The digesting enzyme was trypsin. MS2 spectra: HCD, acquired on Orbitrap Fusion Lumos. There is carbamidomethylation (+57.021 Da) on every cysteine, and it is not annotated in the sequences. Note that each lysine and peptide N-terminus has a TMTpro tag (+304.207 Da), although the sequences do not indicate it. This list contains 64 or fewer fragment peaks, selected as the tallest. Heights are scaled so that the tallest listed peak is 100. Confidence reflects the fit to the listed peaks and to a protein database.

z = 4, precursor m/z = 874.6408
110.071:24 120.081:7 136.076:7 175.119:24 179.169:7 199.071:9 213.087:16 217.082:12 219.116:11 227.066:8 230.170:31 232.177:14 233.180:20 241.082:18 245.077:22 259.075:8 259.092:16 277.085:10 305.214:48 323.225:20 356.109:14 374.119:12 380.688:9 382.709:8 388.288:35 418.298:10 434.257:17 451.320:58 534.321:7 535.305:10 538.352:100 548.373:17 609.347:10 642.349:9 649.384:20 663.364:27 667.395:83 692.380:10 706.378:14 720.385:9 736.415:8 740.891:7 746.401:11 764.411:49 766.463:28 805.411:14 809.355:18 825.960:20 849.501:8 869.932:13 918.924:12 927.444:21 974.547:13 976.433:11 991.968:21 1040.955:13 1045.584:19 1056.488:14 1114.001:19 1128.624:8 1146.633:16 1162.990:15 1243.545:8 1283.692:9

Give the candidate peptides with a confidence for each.
ETQTPLATHQS(+79.97)EEDEEDEEM(+15.99)VESK (prob. 0.99)

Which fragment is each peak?
y2+	538.352
y3+	667.395
y1+	451.320
b4+	764.411
whole tag	305.214
y4+	766.463
b3+	663.364
imm H	110.071
internal ED	245.077
b14-H3PO4++	927.444
b15-H3PO4++	991.968
y3-H2O+	649.384
b7+	1045.584
b17-H3PO4++	1114.001
internal EE-H2O	241.082
b1+	434.257
b8+	1146.633
internal EE	259.092
b17++	1162.990
b16-H3PO4++	1056.488
internal EED-H2O	356.109
b12-H3PO4++	805.411
b10++	706.378
b6+	974.547
b13-H3PO4++	869.932
b15++	1040.955
internal EED	374.119
b13++	918.924
internal ES	217.082
b4-H2O+	746.401
b14++	976.433
b2+	535.305
internal EM(+15.99)	277.085
b9++	642.349
b9+	1283.692
internal ES-H2O	199.071
internal EM(+15.99)-H2O	259.075
b8-H2O+	1128.624
y5-CH4SO+	849.501
internal ED-H2O	227.066
a4+	736.415
b11-H3PO4++	740.891